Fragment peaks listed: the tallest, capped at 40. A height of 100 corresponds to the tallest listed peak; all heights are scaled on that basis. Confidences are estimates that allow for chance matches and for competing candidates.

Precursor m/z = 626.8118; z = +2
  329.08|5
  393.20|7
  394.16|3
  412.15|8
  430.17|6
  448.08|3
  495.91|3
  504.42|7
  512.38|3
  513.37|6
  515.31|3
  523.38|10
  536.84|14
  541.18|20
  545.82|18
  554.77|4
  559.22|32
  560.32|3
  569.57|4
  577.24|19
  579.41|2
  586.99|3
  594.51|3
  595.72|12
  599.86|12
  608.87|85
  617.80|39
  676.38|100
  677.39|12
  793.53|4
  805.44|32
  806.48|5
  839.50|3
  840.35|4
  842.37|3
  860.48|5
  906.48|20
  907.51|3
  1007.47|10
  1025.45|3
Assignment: SGTTTEPSVAFR, probability 0.99
Modifications: none | Calculated monoisotopic mass: 1251.6095 Da | Mass error: -0.4 ppm | Explained intensity: 62% | Measured neutral mass: 1251.609 Da | Order not fixed by the main ion series: S1-G2, S8-V9, A10-R12
Marked peaks:
* 329.08 = b4-18
* 393.20 = y3
* 430.17 = b5-18
* 448.08 = b5
* 504.42 = y9^2+
* 545.82 = y10-18^2+
* 554.77 = y10^2+
* 559.22 = b6-18
* 560.32 = b6-18 isotope
* 577.24 = b6
* 579.41 = y5
* 617.80 = prec-18^2+
* 676.38 = y6
* 677.39 = y6 isotope
* 805.44 = y7
* 806.48 = y7 isotope
* 842.37 = b9-18
* 860.48 = b9
* 906.48 = y8
* 907.51 = y8 isotope
* 1007.47 = y9

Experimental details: Enzymatic digestion was performed using trypsin. For these measurements the instrument was LTQ Orbitrap Velos and fragmentation was done by CID. Fragment tolerance: 0.5 m/z.